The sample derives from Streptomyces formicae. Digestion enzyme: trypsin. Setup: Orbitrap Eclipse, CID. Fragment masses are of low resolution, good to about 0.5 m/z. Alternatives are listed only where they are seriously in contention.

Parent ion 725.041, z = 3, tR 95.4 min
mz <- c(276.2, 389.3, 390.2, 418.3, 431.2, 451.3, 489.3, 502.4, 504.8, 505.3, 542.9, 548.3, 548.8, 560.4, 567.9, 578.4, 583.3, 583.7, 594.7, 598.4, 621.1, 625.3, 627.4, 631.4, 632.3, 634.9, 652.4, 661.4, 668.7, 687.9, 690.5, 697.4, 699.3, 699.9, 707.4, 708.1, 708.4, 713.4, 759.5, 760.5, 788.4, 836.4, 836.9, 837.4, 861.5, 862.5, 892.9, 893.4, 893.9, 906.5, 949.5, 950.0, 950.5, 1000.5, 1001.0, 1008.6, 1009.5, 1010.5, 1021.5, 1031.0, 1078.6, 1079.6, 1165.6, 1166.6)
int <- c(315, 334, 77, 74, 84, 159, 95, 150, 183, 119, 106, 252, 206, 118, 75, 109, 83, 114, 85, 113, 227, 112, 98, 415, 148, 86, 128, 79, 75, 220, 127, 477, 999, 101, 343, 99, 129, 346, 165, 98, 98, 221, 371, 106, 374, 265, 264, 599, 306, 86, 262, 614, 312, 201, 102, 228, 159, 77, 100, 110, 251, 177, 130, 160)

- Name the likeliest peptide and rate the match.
  [TMTpro]-LAAADDFSGDFQELITR
Assignment confidence: 99%

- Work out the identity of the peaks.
  y2	276.2
y3	389.3
b1	418.3
b2	489.3
y4	502.4
b8^2	548.3
b3	560.4
b9-H2O^2	567.9
y10^2	583.3
b10-H2O^2	625.3
y5 or b4	631.4
b11^2	708.1
y6	759.5
y6 iso1	760.5
b13^2	836.9
b6	861.5
b6 iso1	862.5
b14^2	893.4
y7	906.5
b15^2	949.5
b7	1008.6
b7 iso1	1009.5
y8	1021.5
y9	1078.6
y9 iso1	1079.6
y10	1165.6

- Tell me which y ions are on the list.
  y2, y3, y4, y6, y7, y8, y9 and y10.

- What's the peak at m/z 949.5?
  The ion observed at m/z 949.5 is b15^2. It represents the first 15 residues (LAAADDFSGDFQELI), charge 2+.